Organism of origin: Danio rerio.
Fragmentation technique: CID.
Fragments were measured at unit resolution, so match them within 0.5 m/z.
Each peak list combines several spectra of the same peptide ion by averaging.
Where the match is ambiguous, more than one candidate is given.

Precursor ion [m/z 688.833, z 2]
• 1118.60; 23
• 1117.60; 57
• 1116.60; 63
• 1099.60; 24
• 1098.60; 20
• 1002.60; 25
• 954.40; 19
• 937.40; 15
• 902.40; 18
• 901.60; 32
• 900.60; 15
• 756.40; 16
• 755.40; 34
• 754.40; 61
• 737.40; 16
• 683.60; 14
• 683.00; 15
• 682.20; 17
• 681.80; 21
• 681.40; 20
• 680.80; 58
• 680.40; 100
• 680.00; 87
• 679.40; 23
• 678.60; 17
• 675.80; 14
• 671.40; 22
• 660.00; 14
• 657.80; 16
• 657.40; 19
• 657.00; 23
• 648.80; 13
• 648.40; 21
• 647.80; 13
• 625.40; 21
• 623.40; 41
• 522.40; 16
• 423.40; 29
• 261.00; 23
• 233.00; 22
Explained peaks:
- precursor-H2O++, 680.00
- y9+, 1116.60
- y6+, 754.40
- y9+ isotope, 1117.60
- y5+, 623.40
- y6+ isotope, 755.40
- y7+, 901.60
- y3+, 423.40
- y8+, 1002.60
- y9-NH3+, 1099.60
- y9-H2O+, 1098.60
- b8+, 954.40
- y7+ isotope, 902.40
- y4+, 522.40
- b6-NH3+ or y6-NH3+, 737.40
- b8-NH3+, 937.40
Leading candidate: M[+15.9949]INTFMTVFEK [99%]
Formula: C62H97N13O18S2
Theoretical neutral mass: 1375.6516 Da
Intensity explained: 50%
Bond coverage: 7 of 10
Residues the ladder does not order: M1-I2, F9-K11